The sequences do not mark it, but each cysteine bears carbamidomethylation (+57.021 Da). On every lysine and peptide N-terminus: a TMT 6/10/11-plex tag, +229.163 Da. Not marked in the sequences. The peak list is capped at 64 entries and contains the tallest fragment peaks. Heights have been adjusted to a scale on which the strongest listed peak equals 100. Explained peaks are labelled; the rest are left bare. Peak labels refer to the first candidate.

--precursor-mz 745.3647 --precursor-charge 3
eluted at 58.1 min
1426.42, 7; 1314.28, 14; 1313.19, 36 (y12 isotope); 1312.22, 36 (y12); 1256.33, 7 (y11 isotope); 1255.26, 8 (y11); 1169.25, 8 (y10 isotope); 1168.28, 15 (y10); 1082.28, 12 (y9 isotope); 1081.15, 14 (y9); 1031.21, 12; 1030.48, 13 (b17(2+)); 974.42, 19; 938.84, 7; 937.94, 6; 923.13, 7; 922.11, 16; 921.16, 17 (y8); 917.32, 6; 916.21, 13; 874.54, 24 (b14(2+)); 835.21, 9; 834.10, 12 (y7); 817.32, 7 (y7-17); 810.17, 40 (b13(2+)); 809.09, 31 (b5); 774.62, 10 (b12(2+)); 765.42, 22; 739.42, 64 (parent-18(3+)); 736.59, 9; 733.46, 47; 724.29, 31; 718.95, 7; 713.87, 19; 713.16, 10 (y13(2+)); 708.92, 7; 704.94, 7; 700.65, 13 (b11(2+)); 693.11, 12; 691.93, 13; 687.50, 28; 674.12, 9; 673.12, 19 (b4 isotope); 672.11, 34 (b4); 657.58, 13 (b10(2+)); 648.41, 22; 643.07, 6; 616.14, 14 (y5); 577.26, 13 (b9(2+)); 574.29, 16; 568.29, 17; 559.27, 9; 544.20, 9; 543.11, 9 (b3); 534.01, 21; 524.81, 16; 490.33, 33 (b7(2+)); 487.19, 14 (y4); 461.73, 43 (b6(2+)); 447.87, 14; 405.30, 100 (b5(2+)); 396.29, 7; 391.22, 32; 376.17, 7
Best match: QGQEHIGSSCSFAEQALR
How sure: confident
Modifications: only the fixed ones
Theoretical neutral mass: 2233.0749 Da
Precursor mass error: -1.2 ppm
Explained intensity: 57%
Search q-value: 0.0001
Neutral mass: 2233.072 Da

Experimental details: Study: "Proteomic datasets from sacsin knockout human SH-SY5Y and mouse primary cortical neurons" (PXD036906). Sample from Mus musculus. Protease used: trypsin. Fragmentation was done with CID. Fragment m/z values are accurate only to about 0.5.